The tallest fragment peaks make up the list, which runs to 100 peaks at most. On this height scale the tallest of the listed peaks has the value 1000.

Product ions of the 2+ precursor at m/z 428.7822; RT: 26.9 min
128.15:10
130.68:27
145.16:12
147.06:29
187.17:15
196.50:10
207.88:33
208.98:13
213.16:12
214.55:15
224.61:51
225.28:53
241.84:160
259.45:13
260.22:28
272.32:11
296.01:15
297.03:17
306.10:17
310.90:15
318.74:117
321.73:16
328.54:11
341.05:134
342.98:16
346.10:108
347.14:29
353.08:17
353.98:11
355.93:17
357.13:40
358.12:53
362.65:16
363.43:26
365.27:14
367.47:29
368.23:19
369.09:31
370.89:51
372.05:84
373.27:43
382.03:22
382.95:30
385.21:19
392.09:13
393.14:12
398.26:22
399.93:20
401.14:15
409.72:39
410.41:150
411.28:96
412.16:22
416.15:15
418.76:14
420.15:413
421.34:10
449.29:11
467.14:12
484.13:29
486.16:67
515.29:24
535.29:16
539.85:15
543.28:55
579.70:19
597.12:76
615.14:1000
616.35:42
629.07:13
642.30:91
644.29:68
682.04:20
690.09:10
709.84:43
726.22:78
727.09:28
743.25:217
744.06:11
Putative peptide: LQEIILK, probability 99%
PTMs: none | Elemental formula: C40H73N9O11 | Theoretical neutral mass: 855.5430 Da | Matched intensity: 41% | Backbone bonds with an ion: 5 of 6 | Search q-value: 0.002 | Taxon: Trichococcus patagoniensis | Stretches of unproven order: none
Peak identities:
147.06 y1+
241.84 b2+
370.89 b3+
372.05 y6++
484.13 b4+
486.16 y4+
615.14 y5+
726.22 y6-NH3+
727.09 y6-NH3+ isotope
743.25 y6+
744.06 y6+ isotope

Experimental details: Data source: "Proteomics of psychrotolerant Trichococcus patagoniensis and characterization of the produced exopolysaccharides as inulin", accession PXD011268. Organism of origin: Trichococcus patagoniensis. Conditions of this sample: strain: DSM 18806T; material: cells; treatment: growth at 0 °C; extract: French press lysate, in-gel tryptic digest; fraction: gel slice a. The protease used was trypsin. Mass spectrometer: LTQ Orbitrap. Fragmentation method: CID. MS2 resolution: low (0.5 m/z tolerance).